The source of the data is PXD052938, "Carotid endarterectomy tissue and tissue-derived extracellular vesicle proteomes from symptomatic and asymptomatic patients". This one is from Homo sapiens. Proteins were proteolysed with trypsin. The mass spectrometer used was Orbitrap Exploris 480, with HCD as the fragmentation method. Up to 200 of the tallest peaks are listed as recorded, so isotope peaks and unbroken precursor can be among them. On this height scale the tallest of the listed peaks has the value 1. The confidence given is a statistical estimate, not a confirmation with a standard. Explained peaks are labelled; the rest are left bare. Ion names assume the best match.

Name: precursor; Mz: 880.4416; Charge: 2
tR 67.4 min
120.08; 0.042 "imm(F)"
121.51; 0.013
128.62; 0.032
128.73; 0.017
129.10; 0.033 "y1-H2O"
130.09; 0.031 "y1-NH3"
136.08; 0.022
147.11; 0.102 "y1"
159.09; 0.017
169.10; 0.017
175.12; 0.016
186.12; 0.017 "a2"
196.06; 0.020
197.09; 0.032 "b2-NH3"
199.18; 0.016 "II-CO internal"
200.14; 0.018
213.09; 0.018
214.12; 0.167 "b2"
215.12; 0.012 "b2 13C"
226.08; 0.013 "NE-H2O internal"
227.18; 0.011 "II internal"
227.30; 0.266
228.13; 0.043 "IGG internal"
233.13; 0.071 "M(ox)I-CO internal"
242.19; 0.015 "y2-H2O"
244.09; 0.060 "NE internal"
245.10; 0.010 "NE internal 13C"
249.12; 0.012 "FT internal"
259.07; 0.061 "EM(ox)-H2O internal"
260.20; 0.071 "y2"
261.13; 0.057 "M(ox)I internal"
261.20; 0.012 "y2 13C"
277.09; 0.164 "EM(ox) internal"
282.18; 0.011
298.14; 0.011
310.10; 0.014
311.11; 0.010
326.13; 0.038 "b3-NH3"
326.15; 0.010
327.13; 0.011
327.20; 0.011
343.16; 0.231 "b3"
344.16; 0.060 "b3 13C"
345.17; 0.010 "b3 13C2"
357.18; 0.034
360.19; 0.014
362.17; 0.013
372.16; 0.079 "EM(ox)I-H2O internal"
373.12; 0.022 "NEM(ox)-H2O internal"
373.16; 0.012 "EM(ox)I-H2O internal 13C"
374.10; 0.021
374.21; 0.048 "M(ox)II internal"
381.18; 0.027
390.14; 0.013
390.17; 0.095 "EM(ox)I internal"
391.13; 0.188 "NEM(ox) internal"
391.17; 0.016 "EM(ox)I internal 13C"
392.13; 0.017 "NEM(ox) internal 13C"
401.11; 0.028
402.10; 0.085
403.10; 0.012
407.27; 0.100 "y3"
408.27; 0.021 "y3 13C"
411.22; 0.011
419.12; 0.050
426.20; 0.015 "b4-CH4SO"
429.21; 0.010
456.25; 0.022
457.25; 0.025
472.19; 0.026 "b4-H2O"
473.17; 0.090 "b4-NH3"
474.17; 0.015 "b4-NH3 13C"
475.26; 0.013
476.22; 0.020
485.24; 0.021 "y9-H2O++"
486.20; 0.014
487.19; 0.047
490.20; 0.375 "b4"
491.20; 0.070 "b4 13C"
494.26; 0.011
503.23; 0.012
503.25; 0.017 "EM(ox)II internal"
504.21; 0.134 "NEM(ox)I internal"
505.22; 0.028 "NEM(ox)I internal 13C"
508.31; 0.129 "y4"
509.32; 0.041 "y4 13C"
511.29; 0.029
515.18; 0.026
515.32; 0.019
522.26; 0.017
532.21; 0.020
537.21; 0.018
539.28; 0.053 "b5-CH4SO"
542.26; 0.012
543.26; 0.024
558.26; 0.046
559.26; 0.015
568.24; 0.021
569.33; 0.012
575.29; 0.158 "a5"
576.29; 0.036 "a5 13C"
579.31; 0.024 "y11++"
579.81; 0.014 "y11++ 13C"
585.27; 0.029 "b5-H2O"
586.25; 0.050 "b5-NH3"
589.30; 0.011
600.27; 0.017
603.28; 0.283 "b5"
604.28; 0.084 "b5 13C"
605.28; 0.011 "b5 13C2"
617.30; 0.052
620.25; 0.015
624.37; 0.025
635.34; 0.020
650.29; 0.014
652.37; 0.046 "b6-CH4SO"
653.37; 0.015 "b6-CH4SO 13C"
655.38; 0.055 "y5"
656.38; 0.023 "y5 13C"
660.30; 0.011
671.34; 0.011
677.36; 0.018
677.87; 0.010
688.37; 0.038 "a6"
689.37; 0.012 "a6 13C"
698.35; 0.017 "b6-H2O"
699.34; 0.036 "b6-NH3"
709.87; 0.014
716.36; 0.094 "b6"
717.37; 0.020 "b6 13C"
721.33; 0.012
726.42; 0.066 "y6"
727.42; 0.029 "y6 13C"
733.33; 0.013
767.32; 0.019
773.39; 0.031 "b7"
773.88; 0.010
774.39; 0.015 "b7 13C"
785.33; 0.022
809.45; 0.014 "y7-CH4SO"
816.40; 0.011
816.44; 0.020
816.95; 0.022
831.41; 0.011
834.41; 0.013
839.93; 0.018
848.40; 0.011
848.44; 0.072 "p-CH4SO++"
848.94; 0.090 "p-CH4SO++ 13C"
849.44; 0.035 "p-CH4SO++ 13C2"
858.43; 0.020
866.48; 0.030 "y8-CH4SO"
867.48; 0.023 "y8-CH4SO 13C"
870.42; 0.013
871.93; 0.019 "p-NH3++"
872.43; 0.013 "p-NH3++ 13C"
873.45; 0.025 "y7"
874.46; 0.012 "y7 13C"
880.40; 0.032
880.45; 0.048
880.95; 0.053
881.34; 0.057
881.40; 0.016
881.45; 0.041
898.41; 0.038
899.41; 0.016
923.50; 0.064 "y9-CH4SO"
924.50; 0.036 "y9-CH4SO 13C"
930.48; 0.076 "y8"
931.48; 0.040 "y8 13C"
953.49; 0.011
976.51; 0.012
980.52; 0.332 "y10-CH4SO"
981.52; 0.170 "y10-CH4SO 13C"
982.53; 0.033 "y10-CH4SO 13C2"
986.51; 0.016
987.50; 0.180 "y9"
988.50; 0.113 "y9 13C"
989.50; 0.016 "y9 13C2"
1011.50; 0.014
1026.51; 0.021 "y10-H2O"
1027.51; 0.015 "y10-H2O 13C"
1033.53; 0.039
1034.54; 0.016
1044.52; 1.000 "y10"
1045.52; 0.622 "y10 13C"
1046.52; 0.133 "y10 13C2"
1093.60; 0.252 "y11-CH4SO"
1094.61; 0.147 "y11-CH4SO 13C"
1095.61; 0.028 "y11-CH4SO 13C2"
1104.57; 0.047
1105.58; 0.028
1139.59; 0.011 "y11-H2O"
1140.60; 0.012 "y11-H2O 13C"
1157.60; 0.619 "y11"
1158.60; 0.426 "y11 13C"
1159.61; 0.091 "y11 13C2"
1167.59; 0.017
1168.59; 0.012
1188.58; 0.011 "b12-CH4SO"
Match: VNEM(ox)IIGGGM(ox)AFTFLK
Assignment confidence: 0.99
Lower-ranked matches: none in contention
Mods: oxidation on M4 and oxidation on M10 | Elemental formula: C79H126N18O23S2 | Calculated mass: 1758.8685 Da | Precursor error: +0.1 ppm | Intensity explained: 80% | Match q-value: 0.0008 | Protein's organism: Homo sapiens | Order not shown by the fragments: V1-N2